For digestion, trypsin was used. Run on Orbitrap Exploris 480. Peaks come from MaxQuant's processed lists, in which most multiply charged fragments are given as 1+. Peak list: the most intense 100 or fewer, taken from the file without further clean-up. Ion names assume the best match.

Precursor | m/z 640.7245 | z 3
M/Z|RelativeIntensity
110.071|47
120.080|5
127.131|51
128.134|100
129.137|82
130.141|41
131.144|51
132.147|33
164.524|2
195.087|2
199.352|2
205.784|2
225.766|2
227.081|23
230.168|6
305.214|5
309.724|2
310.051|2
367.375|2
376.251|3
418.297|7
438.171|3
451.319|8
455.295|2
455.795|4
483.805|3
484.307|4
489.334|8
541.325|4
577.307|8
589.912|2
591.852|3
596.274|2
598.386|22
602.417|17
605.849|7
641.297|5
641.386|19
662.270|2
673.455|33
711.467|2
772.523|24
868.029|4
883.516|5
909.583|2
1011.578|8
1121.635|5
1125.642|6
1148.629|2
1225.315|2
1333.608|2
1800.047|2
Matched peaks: 451.319 (y_1 +K(tmtpro)) | 598.386 (y_2 +F) | 711.467 (y_3 +I) | 1011.578 (y_6 +GNE) | 1148.629 (y_7 +H) | 376.251 (b_1 +(tmtpro)-A) | 489.334 (b_2 +L) | 602.417 (b_3 +L) | 673.455 (b_4 +A) | 772.523 (b_5 +V) | 909.583 (b_6 +H) | 455.295 (b_6^2) | 483.805 (b_7^2 +G) | 195.087 (int HG) | 438.171 (int HGNE) | 110.071 (imm. H) | 120.080 (imm. F) | 305.214 (whole tag) | 127.131 (tag reporter) | 128.134 (tag reporter) | 129.137 (tag reporter) | 130.141 (tag reporter) | 131.144 (tag reporter) | 132.147 (tag reporter) | 484.307 (b_7^2 iso1)
Putative peptide: (tmtpro)-ALLAVHGNEIFK(tmtpro) (99%)
Monoisotopic mass: 1919.1490 Da | Matched intensity: 81% | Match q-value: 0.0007 | Neutral mass: 1919.152 Da | Order taken from the database: N8-E9